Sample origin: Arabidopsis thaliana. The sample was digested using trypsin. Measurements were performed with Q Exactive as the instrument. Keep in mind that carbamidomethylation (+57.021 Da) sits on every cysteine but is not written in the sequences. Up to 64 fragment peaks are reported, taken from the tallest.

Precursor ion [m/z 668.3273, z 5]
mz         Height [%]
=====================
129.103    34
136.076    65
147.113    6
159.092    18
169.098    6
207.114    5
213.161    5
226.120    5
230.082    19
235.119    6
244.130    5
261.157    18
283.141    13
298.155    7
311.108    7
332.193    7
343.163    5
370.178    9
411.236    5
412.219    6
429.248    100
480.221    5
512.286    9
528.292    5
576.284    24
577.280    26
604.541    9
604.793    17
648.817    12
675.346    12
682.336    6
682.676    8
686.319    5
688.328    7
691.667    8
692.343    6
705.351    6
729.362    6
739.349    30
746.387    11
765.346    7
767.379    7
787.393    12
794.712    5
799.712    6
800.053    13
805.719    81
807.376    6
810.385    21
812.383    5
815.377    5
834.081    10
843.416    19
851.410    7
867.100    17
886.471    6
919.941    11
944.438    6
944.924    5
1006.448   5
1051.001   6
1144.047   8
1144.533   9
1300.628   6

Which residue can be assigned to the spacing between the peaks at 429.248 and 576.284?
Gap 147.036: methionine (M) with oxidation, residue mass 147.035.

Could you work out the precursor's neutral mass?
From (m/z − 1.00728) × 5 we get 3336.600 Da.

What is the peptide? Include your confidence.
KWNVCVVGTHDLYEHPHINDLAYM(+15.99)PANK, 0.99

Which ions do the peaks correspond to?
429.25: y4
805.72: b20^3
136.08: Imm-Y
129.10: y1-18
739.35: y6
577.28: internal PHIND
576.28: y5
810.39: y7
843.42: b21^3
159.09: Imm-W
261.16: y2
867.10: b22^3
283.14: internal PAN
648.82: b11^2
787.39: b6
675.35: y6-64
746.39: y7-64
919.94: b15^2
370.18: y6^2
512.29: y5-64
691.67: b17^3
298.16: b2-17
332.19: y3
688.33: b5
851.41: b14^2
311.11: internal YM(+15.99)
767.38: b19^3
705.35: b12^2
729.36: b18^3
147.11: y1
169.10: internal PA
886.47: b7
412.22: y4-17
235.12: internal HP
528.29: b4
244.13: y2-17
411.24: y4-18
343.16: internal IND
480.22: internal HIND